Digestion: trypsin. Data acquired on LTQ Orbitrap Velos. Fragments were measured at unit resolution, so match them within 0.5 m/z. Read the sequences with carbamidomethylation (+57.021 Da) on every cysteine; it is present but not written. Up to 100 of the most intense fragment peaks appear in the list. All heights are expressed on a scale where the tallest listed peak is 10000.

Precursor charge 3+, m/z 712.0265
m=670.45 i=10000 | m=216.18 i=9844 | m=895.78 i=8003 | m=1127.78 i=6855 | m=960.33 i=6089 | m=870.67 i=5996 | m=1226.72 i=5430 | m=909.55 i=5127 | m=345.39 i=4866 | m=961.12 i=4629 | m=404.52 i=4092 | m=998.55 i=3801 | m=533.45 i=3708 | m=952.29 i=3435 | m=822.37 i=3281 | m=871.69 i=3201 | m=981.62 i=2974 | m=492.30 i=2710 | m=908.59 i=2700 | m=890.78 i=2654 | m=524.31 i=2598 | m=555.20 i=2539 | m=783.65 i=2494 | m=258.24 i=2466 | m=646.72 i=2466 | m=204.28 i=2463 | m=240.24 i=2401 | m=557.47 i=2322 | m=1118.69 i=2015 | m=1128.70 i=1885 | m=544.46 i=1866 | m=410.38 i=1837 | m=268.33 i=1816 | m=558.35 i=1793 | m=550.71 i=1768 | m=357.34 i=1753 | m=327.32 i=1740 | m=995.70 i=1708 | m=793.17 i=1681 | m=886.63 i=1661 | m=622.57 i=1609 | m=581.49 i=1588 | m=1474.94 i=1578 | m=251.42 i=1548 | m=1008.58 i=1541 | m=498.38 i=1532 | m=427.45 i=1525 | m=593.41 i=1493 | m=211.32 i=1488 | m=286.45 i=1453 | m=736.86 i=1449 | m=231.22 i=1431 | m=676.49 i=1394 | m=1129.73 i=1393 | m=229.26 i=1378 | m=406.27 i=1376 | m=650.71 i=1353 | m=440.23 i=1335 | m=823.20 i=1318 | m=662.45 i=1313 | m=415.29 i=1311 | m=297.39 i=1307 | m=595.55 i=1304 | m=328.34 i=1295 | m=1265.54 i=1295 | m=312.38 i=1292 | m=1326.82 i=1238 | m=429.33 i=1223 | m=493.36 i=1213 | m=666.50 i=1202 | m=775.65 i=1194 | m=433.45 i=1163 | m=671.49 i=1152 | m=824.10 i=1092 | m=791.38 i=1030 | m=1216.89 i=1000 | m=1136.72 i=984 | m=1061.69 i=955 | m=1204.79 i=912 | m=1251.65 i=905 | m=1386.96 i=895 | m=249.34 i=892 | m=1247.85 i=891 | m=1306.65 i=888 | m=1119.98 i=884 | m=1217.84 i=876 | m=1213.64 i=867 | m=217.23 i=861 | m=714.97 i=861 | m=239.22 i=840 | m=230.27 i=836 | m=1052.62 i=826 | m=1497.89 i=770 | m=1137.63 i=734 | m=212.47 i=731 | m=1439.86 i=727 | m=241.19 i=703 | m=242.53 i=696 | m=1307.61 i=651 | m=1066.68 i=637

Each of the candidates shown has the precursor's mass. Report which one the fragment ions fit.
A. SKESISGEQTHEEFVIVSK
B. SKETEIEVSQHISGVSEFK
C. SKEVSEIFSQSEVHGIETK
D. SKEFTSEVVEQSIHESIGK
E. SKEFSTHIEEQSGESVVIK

D, peptide SKEFTSEVVEQSIHESIGK. Counting the matched b and y ions gives 6 for A, 7 for B, 9 for C, 21 for D and 8 for E.

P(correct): 0.99
Assignments:
204.28 → y2
404.52 → y4
533.45 → y5
670.45 → y6
783.65 → y7
870.67 → y8
998.55 → y9
1127.78 → y10
1226.72 → y11
822.37 → y15^2
895.78 → y16^2
960.33 → y17^2
216.18 → b2
345.39 → b3
492.30 → b4
593.41 → b5
297.39 → b5^2
908.59 → b8
1136.72 → b10
676.49 → b12^2
909.55 → b16^2
327.32 → b3-18
662.45 → b6-18
493.36 → b4 M+1
671.49 → y6 M+1
871.69 → y8 M+1
1128.70 → y10 M+1
1137.63 → b10 M+1